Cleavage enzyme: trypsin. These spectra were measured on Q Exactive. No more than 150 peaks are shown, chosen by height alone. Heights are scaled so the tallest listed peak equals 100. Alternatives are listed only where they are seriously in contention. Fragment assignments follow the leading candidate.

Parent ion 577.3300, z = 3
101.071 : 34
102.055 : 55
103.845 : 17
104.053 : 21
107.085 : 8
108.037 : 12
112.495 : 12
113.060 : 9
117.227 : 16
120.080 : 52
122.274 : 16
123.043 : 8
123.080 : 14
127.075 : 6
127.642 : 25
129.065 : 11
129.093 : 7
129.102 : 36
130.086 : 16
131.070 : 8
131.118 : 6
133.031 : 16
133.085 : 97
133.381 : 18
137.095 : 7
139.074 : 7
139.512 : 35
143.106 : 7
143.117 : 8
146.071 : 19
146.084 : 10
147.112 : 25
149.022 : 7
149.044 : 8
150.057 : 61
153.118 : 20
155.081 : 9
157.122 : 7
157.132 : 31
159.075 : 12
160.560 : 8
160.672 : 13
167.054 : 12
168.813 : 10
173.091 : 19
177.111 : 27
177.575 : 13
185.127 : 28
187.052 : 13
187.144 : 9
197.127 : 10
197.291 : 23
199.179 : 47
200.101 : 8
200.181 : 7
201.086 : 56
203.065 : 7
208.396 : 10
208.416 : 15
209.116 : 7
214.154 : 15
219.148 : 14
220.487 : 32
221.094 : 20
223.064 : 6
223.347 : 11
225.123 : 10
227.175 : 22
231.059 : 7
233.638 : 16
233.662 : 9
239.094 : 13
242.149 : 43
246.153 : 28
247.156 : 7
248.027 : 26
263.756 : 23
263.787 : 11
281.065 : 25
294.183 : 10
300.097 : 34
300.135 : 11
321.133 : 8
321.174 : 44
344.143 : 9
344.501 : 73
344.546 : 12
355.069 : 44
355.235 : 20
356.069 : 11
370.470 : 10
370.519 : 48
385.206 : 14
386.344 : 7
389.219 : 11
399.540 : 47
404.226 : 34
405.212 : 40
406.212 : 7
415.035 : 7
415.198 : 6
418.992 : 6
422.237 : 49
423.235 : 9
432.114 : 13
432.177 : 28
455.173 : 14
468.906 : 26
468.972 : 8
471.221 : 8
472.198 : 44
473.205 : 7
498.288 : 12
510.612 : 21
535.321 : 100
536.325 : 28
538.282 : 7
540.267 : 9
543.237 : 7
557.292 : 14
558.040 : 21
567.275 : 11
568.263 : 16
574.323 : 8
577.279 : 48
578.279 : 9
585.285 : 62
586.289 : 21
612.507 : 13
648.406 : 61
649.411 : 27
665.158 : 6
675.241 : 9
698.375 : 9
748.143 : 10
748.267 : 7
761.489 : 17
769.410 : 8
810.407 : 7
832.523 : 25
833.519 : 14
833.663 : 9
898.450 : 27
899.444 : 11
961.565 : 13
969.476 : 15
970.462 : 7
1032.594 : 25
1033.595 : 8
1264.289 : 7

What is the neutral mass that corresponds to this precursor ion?
It comes to 1728.968 Da, via (m/z − 1.00728) × 3.

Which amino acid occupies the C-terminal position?
K, lysine.

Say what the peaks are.
147.112 = y1 +K, 294.183 = y2 +F, 422.237 = y3 +Q, 535.321 = y4 +I, 648.406 = y5 +L, 761.489 = y6 +L, 832.523 = y7 +A, 961.565 = y8 +E, 1032.594 = y9 +A, 231.059 = b2 +N(deam)D, 344.143 = b3 +I, 472.198 = b4 +Q, 585.285 = b5 +I, 698.375 = b6 +I, 769.410 = b7 +A, 898.450 = b8 +E, 969.476 = b9 +A, 129.102 = y1-H2O, 130.086 = y1-NH3, 404.226 = y3-H2O, 405.212 = y3-NH3, 455.173 = b4-NH3, 567.275 = b5-H2O, 568.263 = b5-NH3, 203.065 = a2, 557.292 = a5, 355.235 = int IQI, 385.206 = int IAEA, 389.219 = int IQF, 101.071 = immonium Q, 102.055 = immonium E, 120.080 = immonium F, 406.212 = y3-NH3 iso1, 473.205 = b4 iso1, 536.325 = y4 iso1, 586.289 = b5 iso1, 649.411 = y5 iso1, 833.519 = y7 iso1, 1033.595 = y9 iso1

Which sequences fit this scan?
N(deam)DIQIIAEALLIQFK, probability 95%

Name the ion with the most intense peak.
m/z 535.321, ion y4, the last 4 residues (IQFK), charge 1+.

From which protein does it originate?
DNA polymerase (2, P03680, Bacillus phage), residues 168 to 182.